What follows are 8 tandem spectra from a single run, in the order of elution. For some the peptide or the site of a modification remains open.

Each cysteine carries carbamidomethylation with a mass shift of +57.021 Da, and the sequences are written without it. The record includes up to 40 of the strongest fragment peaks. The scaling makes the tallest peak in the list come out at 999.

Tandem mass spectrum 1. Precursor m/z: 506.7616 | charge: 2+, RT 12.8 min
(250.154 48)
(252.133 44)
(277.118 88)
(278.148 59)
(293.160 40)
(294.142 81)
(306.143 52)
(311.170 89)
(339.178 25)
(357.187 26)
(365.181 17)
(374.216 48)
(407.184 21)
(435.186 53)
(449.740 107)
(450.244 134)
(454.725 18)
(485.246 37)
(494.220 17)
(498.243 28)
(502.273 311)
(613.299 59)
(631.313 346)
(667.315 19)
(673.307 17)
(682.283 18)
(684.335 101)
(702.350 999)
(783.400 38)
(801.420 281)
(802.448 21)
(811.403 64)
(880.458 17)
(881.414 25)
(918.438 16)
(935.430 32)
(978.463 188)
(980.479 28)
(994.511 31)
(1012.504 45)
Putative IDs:
  NPVAEQQAR [0.99]
Mods: none; Matched intensity: 72%; Cleavages seen: 6 of 8; Taxon: Caulobacter vibrioides
Fragment annotation:
(250.154 48) = unknown
(252.133 44) = unknown
(277.118 88) = unknown
(278.148 59) = unknown
(293.160 40) = b3-H2O
(294.142 81) = b3-NH3
(306.143 52) = unknown
(311.170 89) = b3
(339.178 25) = unknown
(357.187 26) = y3-NH3
(365.181 17) = b4-NH3
(374.216 48) = y3
(407.184 21) = unknown
(435.186 53) = unknown
(449.740 107) = y8 2+
(450.244 134) = unknown
(454.725 18) = unknown
(485.246 37) = y4-NH3
(494.220 17) = b5-NH3
(498.243 28) = prec-NH3 2+
(502.273 311) = y4
(613.299 59) = y5-H2O
(631.313 346) = y5
(667.315 19) = unknown
(673.307 17) = unknown
(682.283 18) = unknown
(684.335 101) = y6-H2O
(702.350 999) = y6
(783.400 38) = y7-H2O
(801.420 281) = y7
(802.448 21) = unknown
(811.403 64) = unknown
(880.458 17) = y8-H2O
(881.414 25) = unknown
(918.438 16) = unknown
(935.430 32) = unknown
(978.463 188) = unknown
(980.479 28) = unknown
(994.511 31) = unknown
(1012.504 45) = unknown

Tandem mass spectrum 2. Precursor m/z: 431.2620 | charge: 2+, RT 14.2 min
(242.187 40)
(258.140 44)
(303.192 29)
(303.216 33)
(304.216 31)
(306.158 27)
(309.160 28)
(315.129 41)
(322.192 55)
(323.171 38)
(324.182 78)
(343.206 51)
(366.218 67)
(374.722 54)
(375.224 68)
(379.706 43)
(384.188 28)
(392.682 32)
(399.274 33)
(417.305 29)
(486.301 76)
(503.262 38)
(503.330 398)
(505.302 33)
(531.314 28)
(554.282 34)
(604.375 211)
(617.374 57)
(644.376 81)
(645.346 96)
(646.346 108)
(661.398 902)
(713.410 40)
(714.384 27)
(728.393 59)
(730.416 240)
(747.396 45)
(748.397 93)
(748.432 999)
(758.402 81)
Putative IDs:
  LSGTSLKR [0.99]
Mods: none; Matched intensity: 70%; Cleavages seen: 5 of 7; Taxon: Caulobacter vibrioides
Fragment annotation:
(242.187 40) = LK internal
(258.140 44) = b3
(303.192 29) = unknown
(303.216 33) = y2
(304.216 31) = unknown
(306.158 27) = unknown
(309.160 28) = unknown
(315.129 41) = unknown
(322.192 55) = y6-H2O 2+
(323.171 38) = unknown
(324.182 78) = unknown
(343.206 51) = unknown
(366.218 67) = unknown
(374.722 54) = y7 2+
(375.224 68) = unknown
(379.706 43) = unknown
(384.188 28) = unknown
(392.682 32) = unknown
(399.274 33) = y3-NH3
(417.305 29) = unknown
(486.301 76) = y4-NH3
(503.262 38) = unknown
(503.330 398) = y4
(505.302 33) = unknown
(531.314 28) = unknown
(554.282 34) = unknown
(604.375 211) = y5
(617.374 57) = unknown
(644.376 81) = y6-NH3
(645.346 96) = unknown
(646.346 108) = unknown
(661.398 902) = y6
(713.410 40) = unknown
(714.384 27) = unknown
(728.393 59) = unknown
(730.416 240) = y7-H2O
(747.396 45) = unknown
(748.397 93) = unknown
(748.432 999) = y7
(758.402 81) = unknown

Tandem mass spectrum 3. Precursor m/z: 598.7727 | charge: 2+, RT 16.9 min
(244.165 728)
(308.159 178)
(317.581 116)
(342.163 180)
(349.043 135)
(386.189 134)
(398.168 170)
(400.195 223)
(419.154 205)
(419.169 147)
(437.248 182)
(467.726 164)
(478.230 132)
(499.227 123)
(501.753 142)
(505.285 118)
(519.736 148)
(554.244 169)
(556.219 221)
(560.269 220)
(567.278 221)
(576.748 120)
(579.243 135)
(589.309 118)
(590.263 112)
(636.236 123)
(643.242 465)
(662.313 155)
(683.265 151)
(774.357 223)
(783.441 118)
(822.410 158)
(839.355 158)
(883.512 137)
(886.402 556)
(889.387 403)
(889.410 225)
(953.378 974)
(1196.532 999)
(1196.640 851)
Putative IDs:
  FYSHM(+15.99)GVDPK [0.90]
Mods: oxidation on M5; Matched intensity: 46%; Cleavages seen: 4 of 9; Taxon: Caulobacter vibrioides
Fragment annotation:
(244.165 728) = y2
(308.159 178) = unknown
(317.581 116) = unknown
(342.163 180) = y3-NH3
(349.043 135) = unknown
(386.189 134) = unknown
(398.168 170) = b3
(400.195 223) = y7 2+
(419.154 205) = M(+15.99)GVD internal
(419.169 147) = unknown
(437.248 182) = unknown
(467.726 164) = unknown
(478.230 132) = unknown
(499.227 123) = unknown
(501.753 142) = unknown
(505.285 118) = unknown
(519.736 148) = unknown
(554.244 169) = unknown
(556.219 221) = unknown
(560.269 220) = unknown
(567.278 221) = unknown
(576.748 120) = unknown
(579.243 135) = unknown
(589.309 118) = unknown
(590.263 112) = prec-NH3 2+
(636.236 123) = unknown
(643.242 465) = unknown
(662.313 155) = y6
(683.265 151) = unknown
(774.357 223) = b7-CH4SO
(783.441 118) = unknown
(822.410 158) = y8-CH4SO
(839.355 158) = unknown
(883.512 137) = unknown
(886.402 556) = y8
(889.387 403) = unknown
(889.410 225) = unknown
(953.378 974) = b8
(1196.532 999) = prec
(1196.640 851) = unknown

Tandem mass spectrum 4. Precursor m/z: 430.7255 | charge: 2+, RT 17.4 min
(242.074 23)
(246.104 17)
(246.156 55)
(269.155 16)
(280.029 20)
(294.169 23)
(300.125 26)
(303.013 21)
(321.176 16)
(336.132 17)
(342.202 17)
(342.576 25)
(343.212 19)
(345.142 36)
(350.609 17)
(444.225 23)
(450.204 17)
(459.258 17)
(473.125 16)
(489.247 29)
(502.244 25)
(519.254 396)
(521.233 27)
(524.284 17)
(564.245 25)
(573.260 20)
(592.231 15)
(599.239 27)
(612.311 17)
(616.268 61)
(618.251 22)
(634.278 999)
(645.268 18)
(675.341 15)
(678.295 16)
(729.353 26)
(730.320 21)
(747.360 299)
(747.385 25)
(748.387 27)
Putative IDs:
  LLDSGEAR [0.98]
Mods: none; Matched intensity: 74%; Cleavages seen: 4 of 7; Taxon: Caulobacter vibrioides
Fragment annotation:
(242.074 23) = unknown
(246.104 17) = unknown
(246.156 55) = y2
(269.155 16) = unknown
(280.029 20) = unknown
(294.169 23) = unknown
(300.125 26) = unknown
(303.013 21) = unknown
(321.176 16) = unknown
(336.132 17) = unknown
(342.202 17) = b3
(342.576 25) = unknown
(343.212 19) = unknown
(345.142 36) = SGEA internal
(350.609 17) = unknown
(444.225 23) = unknown
(450.204 17) = unknown
(459.258 17) = unknown
(473.125 16) = unknown
(489.247 29) = unknown
(502.244 25) = unknown
(519.254 396) = y5
(521.233 27) = unknown
(524.284 17) = unknown
(564.245 25) = unknown
(573.260 20) = unknown
(592.231 15) = unknown
(599.239 27) = unknown
(612.311 17) = unknown
(616.268 61) = y6-H2O
(618.251 22) = unknown
(634.278 999) = y6
(645.268 18) = unknown
(675.341 15) = unknown
(678.295 16) = unknown
(729.353 26) = y7-H2O
(730.320 21) = unknown
(747.360 299) = y7
(747.385 25) = unknown
(748.387 27) = unknown

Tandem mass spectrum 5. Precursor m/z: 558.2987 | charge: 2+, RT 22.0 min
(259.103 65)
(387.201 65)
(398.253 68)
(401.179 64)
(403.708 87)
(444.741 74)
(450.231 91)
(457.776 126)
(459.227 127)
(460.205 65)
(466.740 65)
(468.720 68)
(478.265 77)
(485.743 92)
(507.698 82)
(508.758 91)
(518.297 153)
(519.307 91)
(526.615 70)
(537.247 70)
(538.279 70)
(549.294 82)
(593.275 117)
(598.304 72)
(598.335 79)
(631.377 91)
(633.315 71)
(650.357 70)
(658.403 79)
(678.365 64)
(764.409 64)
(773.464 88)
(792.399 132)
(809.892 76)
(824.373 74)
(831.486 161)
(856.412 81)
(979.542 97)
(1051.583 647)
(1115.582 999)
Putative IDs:
  HM(+15.99)SLISGNIK [0.90]
Mods: oxidation on M2; Matched intensity: 17%; Cleavages seen: 4 of 9; Taxon: Caulobacter vibrioides
Fragment annotation:
(259.103 65) = unknown
(387.201 65) = unknown
(398.253 68) = unknown
(401.179 64) = unknown
(403.708 87) = unknown
(444.741 74) = unknown
(450.231 91) = unknown
(457.776 126) = unknown
(459.227 127) = unknown
(460.205 65) = unknown
(466.740 65) = unknown
(468.720 68) = unknown
(478.265 77) = unknown
(485.743 92) = unknown
(507.698 82) = unknown
(508.758 91) = unknown
(518.297 153) = y5
(519.307 91) = unknown
(526.615 70) = unknown
(537.247 70) = unknown
(538.279 70) = unknown
(549.294 82) = prec-H2O 2+
(593.275 117) = unknown
(598.304 72) = b5
(598.335 79) = unknown
(631.377 91) = y6
(633.315 71) = unknown
(650.357 70) = unknown
(658.403 79) = unknown
(678.365 64) = b7-CH4SO
(764.409 64) = unknown
(773.464 88) = unknown
(792.399 132) = b8-CH4SO
(809.892 76) = unknown
(824.373 74) = unknown
(831.486 161) = y8
(856.412 81) = b8
(979.542 97) = unknown
(1051.583 647) = unknown
(1115.582 999) = unknown

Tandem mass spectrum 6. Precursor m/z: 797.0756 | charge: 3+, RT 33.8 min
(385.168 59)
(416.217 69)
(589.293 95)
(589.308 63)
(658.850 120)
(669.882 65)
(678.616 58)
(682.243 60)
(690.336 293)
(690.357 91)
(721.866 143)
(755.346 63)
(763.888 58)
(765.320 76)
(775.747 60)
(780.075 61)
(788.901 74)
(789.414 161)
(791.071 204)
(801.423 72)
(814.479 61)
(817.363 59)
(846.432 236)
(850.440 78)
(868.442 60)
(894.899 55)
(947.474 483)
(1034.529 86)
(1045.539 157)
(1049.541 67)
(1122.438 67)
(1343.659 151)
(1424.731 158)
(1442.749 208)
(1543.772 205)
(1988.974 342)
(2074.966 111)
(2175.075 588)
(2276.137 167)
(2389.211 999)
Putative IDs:
  ITSVQQRPNDGFVTGVTLEDGR [0.90]
Mods: none; Matched intensity: 73%; Cleavages seen: 9 of 21; Taxon: Caulobacter vibrioides
Fragment annotation:
(385.168 59) = unknown
(416.217 69) = unknown
(589.293 95) = y5
(589.308 63) = unknown
(658.850 120) = unknown
(669.882 65) = unknown
(678.616 58) = unknown
(682.243 60) = unknown
(690.336 293) = y6
(690.357 91) = unknown
(721.866 143) = b13 2+
(755.346 63) = unknown
(763.888 58) = b14-NH3 2+
(765.320 76) = unknown
(775.747 60) = unknown
(780.075 61) = unknown
(788.901 74) = unknown
(789.414 161) = y7
(791.071 204) = prec-H2O 3+
(801.423 72) = unknown
(814.479 61) = unknown
(817.363 59) = unknown
(846.432 236) = y8
(850.440 78) = b16 2+
(868.442 60) = unknown
(894.899 55) = unknown
(947.474 483) = y9
(1034.529 86) = unknown
(1045.539 157) = unknown
(1049.541 67) = unknown
(1122.438 67) = unknown
(1343.659 151) = b12
(1424.731 158) = b13-H2O
(1442.749 208) = b13
(1543.772 205) = b14
(1988.974 342) = y18
(2074.966 111) = unknown
(2175.075 588) = y20
(2276.137 167) = y21
(2389.211 999) = prec

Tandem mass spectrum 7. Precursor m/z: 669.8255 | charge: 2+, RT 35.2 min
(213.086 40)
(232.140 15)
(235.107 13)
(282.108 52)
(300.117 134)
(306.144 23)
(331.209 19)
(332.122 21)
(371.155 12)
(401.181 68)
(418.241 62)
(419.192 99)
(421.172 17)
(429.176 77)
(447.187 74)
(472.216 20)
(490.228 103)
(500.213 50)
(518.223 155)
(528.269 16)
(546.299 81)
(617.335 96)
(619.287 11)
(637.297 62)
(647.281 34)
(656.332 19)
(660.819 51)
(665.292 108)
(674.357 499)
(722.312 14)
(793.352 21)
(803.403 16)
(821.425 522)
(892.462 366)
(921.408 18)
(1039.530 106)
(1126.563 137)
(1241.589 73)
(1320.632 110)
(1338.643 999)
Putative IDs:
  ETM(+15.99)LSGSATAAAGR [0.55]
  ETM(+15.99)LSSGATAAAGR [0.05]
Fragment annotation for the first candidate:
(213.086 40) = b2-H2O
(232.140 15) = y2
(235.107 13) = unknown
(282.108 52) = unknown
(300.117 134) = unknown
(306.144 23) = unknown
(331.209 19) = unknown
(332.122 21) = unknown
(371.155 12) = unknown
(401.181 68) = unknown
(418.241 62) = unknown
(419.192 99) = unknown
(421.172 17) = unknown
(429.176 77) = unknown
(447.187 74) = unknown
(472.216 20) = unknown
(490.228 103) = unknown
(500.213 50) = unknown
(518.223 155) = unknown
(528.269 16) = unknown
(546.299 81) = y6
(617.335 96) = y7
(619.287 11) = unknown
(637.297 62) = unknown
(647.281 34) = unknown
(656.332 19) = unknown
(660.819 51) = prec-H2O 2+
(665.292 108) = unknown
(674.357 499) = unknown
(722.312 14) = unknown
(793.352 21) = unknown
(803.403 16) = unknown
(821.425 522) = unknown
(892.462 366) = unknown
(921.408 18) = unknown
(1039.530 106) = unknown
(1126.563 137) = unknown
(1241.589 73) = unknown
(1320.632 110) = unknown
(1338.643 999) = unknown

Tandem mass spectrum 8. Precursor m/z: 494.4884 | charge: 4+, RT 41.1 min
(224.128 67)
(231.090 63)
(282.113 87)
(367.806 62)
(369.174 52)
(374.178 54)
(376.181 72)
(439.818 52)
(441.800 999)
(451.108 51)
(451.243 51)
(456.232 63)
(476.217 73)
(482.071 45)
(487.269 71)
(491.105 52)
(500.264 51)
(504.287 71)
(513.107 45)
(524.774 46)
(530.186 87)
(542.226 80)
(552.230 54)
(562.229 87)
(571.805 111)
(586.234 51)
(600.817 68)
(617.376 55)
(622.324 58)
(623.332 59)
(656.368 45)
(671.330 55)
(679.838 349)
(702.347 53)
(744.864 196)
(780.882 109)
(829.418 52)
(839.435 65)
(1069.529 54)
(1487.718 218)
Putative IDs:
  WMVAEDTFRPPWFHR [0.90]
Mods: none; Matched intensity: 23%; Cleavages seen: 6 of 14; Taxon: Caulobacter vibrioides
Fragment annotation:
(224.128 67) = unknown
(231.090 63) = unknown
(282.113 87) = unknown
(367.806 62) = unknown
(369.174 52) = unknown
(374.178 54) = unknown
(376.181 72) = unknown
(439.818 52) = unknown
(441.800 999) = unknown
(451.108 51) = unknown
(451.243 51) = unknown
(456.232 63) = unknown
(476.217 73) = unknown
(482.071 45) = unknown
(487.269 71) = unknown
(491.105 52) = unknown
(500.264 51) = unknown
(504.287 71) = unknown
(513.107 45) = unknown
(524.774 46) = unknown
(530.186 87) = unknown
(542.226 80) = unknown
(552.230 54) = unknown
(562.229 87) = unknown
(571.805 111) = y8 2+
(586.234 51) = unknown
(600.817 68) = unknown
(617.376 55) = unknown
(622.324 58) = y9 2+
(623.332 59) = unknown
(656.368 45) = unknown
(671.330 55) = y10-NH3 2+
(679.838 349) = y10 2+
(702.347 53) = unknown
(744.864 196) = unknown
(780.882 109) = unknown
(829.418 52) = y13 2+
(839.435 65) = y6
(1069.529 54) = unknown
(1487.718 218) = y11

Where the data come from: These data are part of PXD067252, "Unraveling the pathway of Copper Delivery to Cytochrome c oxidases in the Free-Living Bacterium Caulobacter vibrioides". Source organism: Caulobacter vibrioides NA1000. Enzymatic digestion was performed using trypsin. MS instrument: timsTOF Pro.